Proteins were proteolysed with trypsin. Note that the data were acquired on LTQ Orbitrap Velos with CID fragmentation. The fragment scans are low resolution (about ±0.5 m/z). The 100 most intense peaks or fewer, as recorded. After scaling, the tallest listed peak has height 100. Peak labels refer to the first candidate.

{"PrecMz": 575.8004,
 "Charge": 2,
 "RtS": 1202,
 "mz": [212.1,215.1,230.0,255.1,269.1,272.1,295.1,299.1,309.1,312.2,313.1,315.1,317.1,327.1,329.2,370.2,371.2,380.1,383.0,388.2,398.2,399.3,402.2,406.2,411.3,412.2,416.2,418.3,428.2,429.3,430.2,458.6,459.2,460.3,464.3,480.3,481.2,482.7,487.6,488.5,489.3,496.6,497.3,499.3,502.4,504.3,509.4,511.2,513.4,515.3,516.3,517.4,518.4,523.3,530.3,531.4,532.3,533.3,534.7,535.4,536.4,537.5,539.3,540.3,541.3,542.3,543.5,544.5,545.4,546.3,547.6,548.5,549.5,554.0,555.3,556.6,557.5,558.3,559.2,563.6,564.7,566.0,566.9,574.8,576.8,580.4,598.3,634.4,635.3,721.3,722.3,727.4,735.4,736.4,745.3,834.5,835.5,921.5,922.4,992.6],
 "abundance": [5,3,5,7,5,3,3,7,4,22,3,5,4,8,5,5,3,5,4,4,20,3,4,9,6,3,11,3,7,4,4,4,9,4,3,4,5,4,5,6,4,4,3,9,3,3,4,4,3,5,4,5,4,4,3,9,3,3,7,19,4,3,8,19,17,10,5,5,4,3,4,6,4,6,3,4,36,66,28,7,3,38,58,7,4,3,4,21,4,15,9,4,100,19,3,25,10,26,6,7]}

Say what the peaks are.
406.2 is y4 | 535.4 is y5 +E | 634.4 is y6 +V | 735.4 is y7 +T | 834.5 is y8 +V | 921.5 is y9 +S | 992.6 is y10 +A | 230.0 is b3 +TGA | 317.1 is b4 +S | 416.2 is b5 +V | 745.3 is b8 +TVE | 212.1 is b3-H2O | 299.1 is b4-H2O | 398.2 is b5-H2O | 499.3 is b6-H2O | 598.3 is b7-H2O | 727.4 is b8-H2O | 566.9 is precursor-H2O(2+) | 399.3 is b5-H2O M+1 | 536.4 is y5 M+1 | 635.3 is y6 M+1 | 736.4 is y7 M+1 | 835.5 is y8 M+1 | 922.4 is y9 M+1

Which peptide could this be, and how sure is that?
TGASVTVESTAK [99%]

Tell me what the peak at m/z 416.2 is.
It is b5 at m/z 416.2: the first 5 residues (TGASV), charge 1+.

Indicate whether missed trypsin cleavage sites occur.
Missed sites: 0.

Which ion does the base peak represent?
Identity of m/z 735.4: y7 - the last 7 residues (TVESTAK), charge 1+.